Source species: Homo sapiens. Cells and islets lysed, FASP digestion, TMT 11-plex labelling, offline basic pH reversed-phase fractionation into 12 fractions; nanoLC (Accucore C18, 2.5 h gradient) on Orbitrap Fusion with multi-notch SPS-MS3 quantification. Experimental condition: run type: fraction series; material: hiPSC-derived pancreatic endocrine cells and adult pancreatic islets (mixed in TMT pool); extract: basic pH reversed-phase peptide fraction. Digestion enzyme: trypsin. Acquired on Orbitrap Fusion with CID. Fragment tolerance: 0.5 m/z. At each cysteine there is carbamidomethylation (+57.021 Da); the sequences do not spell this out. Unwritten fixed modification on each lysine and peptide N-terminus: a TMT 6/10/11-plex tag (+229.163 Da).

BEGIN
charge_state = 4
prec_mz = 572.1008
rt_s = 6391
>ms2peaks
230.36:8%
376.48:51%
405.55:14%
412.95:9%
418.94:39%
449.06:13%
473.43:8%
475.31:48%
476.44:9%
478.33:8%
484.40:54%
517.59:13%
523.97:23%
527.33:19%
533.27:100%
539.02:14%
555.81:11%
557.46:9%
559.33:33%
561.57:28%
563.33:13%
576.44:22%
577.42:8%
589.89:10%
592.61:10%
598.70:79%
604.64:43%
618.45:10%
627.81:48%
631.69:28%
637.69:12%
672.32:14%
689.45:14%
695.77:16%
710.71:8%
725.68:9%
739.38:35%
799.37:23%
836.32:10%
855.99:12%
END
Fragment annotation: 376.48 -> y1 | 418.94 -> y5^2 or b7^3 | 475.31 -> y2 | 476.44 -> y2 13C | 533.27 -> b10^3 | 539.02 -> y10^3 | 559.33 -> b3 | 576.44 -> y3 | 577.42 -> y3 13C | 604.64 -> b12^3 | 618.45 -> b7-18^2 | 627.81 -> b7^2 | 672.32 -> b4 | 689.45 -> y4 | 695.77 -> y8^2 | 725.68 -> b9^2 | 739.38 -> y9^2 | 855.99 -> b11^2
Match: EAEIHSKPVFITVK (99%)
PTMs: only the fixed ones | Monoisotopic mass: 2284.3763 Da | Precursor mass error: -1.0 ppm | Intensity explained: 56% | Cleavages seen: 10 of 13 | Protein: Prostaglandin F2 receptor negative regulator (PTGFRN, Q9P2B2) | Residues: 809-822 | Species: Homo sapiens | Residues the ladder does not order: E1-E3, P8-V9